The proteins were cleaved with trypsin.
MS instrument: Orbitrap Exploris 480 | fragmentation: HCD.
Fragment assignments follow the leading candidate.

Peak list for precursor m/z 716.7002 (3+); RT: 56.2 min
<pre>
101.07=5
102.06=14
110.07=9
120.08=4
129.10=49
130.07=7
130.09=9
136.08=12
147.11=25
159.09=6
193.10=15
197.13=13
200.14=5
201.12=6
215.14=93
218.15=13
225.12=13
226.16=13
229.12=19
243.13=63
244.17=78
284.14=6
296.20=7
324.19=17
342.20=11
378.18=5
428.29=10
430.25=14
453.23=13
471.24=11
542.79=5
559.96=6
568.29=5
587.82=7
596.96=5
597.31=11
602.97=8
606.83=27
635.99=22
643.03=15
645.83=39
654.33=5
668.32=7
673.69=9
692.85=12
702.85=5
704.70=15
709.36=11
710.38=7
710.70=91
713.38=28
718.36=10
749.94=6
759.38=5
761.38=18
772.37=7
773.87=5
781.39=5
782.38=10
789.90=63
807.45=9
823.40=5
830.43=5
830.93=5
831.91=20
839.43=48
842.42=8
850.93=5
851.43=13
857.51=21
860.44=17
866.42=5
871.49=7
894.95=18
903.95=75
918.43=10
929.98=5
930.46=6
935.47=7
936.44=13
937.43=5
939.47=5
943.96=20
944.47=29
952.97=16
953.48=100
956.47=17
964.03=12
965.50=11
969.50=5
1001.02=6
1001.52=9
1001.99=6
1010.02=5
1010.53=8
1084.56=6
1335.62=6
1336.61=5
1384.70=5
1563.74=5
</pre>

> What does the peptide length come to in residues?
It has 18 residues.

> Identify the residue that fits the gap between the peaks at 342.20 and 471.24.
The residue matching the gap of 129.04 is glutamate (E), residue mass 129.04.

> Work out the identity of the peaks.
y16(2+) (953.48) | a2 (215.14) | p-18(3+) (710.70) | y2 (244.17) | y15(2+) (903.95) | b2 (243.13) | y13(2+) (789.90) | y1-18 (129.10) | y14(2+) (839.43) | b16-18(2+) iso1 (944.47) | y5 (713.38) | y9(2+) (606.83) | y1 (147.11) | y16(3+) (635.99) | b16-18(2+) (943.96) | internal-VE (229.12) | y15-18(2+) (894.95) | y12(2+) (761.38) | b3-18 (324.19) | y7 (956.47) | b16(2+) (952.97) | a1 (102.06) | y3 (430.25) | y2-18 (226.16) | b4-18 (453.23) | b9 (936.44) | b2-18 (225.12) | y11(2+) (692.85) | b4 (471.24) | b3 (342.20) | b13-18(2+) (709.36) | b13(2+) (718.36) | b9-18 (918.43) | y1-17 (130.09) | y17(3+) (673.69) | y17-17(2+) (1001.52) | H immonium (110.07) | y6 (842.42) | y15(3+) (602.97) | y17(2+) iso1 (1010.53) | b11-18(2+) (587.82) | internal-VE-28 (201.12) | y8 (1084.56) | internal-PW (284.14) | y17-18(2+) (1001.02) | W immonium (159.09) | y17(2+) (1010.02) | y14-18(2+) iso1 (830.93) | b15-18(2+) (850.93) | y11 (1384.70) | y13-17(2+) (781.39) | y8(2+) (542.79) | y14-18(2+) (830.43)

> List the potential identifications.
1) ELVEVGHGDKKNEPWWPK [99%]